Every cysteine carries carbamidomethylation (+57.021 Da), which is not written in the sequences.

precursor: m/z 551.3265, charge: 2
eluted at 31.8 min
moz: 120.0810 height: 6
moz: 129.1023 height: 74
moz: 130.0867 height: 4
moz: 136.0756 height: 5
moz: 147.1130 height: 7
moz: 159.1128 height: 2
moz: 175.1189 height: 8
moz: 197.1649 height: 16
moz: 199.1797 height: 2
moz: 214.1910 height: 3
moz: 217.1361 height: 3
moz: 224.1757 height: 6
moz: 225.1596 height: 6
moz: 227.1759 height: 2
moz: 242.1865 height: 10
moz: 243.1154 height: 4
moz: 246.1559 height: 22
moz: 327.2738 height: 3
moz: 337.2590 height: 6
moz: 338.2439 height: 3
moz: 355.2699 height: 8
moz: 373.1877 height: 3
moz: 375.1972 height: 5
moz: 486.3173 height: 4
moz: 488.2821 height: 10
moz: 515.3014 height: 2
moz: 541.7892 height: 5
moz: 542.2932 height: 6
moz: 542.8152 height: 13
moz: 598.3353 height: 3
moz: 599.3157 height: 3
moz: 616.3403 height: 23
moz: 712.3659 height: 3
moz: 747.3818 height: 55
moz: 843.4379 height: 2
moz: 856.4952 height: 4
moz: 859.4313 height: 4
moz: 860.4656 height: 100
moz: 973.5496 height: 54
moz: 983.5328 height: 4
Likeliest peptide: KLLMQLEAR
Certainty: 99%
Mods: none | Formula: C48H88N14O13S | Theoretical neutral mass: 1100.6376 Da | Backbone bonds with an ion: 8 of 8 | Neutral mass: 1100.638 Da
Annotated peaks:
y7 860.4656
y6 747.3818
y8 973.5496
y5 616.3403
y2 246.1559
prec-NH3 2+ 542.8152
y4 488.2821
b2 242.1865
y1 175.1189
b3 355.2699
b2-NH3 225.1596
b3-H2O 337.2590
b2-H2O 224.1757
y3 375.1972
b7 856.4952
b3-NH3 338.2439
a3 327.2738
a2 214.1910
internal-LMQ 373.1877
y5-H2O 598.3353
y5-NH3 599.3157
y7-NH3 843.4379
internal-LL-CO 199.1797
internal-LL 227.1759

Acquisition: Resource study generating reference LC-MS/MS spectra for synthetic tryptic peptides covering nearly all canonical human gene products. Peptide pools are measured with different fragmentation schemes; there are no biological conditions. Sample details: run type: standard. The peptide ions were fragmented by HCD. The peptides are synthetic standards.